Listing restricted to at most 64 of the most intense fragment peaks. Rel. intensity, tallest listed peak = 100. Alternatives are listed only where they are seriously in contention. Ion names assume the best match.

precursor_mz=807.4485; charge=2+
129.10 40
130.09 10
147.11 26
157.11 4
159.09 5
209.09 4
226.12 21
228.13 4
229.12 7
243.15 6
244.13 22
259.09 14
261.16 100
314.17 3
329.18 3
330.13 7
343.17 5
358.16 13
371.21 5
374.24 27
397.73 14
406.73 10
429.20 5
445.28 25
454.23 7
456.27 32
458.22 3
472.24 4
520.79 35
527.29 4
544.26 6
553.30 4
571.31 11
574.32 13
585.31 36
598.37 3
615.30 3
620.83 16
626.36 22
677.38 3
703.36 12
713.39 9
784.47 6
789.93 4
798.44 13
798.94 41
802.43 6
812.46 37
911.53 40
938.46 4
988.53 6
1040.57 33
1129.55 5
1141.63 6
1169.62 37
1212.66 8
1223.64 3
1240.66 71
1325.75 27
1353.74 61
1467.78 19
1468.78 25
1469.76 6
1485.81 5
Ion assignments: y1 +K at 147.11, y2 +N at 261.16, y3 +I at 374.24, y4 +A at 445.28, y5 +E at 574.32, y6 +E at 703.36, y7 +V at 802.43, y9 +SV at 988.53, b3 +RGE at 343.17, b5 +IA at 527.29, b6 +V at 626.36, b7 +S at 713.39, b8 +V at 812.46, b8²⁺ at 406.73, b9 +V at 911.53, b10 +E at 1040.57, b10²⁺ at 520.79, b11 +E at 1169.62, b11²⁺ at 585.31, b12 +A at 1240.66, b12²⁺ at 620.83, b13 +I at 1353.74, b13²⁺ at 677.38, b14 +N at 1467.78, y1-H2O at 129.10, y1-NH3 at 130.09, y2-H2O at 243.15, y2-NH3 at 244.13, y11-NH3²⁺ at 571.31, b8-H2O²⁺ at 397.73, a6 at 598.37, a8 at 784.47, a11 at 1141.63, a12 at 1212.66, a13 at 1325.75, parent-H2O²⁺ at 798.44, parent-NH3²⁺ at 798.94, int(IN) at 228.13, int(VE) at 229.12, int(EE) at 259.09, int(EIA) at 314.17, int(EEA) at 330.13, int(VEE) at 358.16, int(VEEA) at 429.20, b14 13C at 1468.78
Peptide call: RGEIAVSVVEEAINK (99%)
Modifications: none | Formula: C69H120N20O24 | Mass error: +2.5 ppm | Intensity explained: 88% | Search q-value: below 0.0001 | Species: Photorhabdus laumondii

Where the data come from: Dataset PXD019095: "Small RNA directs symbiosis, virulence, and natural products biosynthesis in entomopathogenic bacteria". Sample source (organism): Photorhabdus laumondii. Protease for the digest: trypsin. Spectrometer: Q Exactive.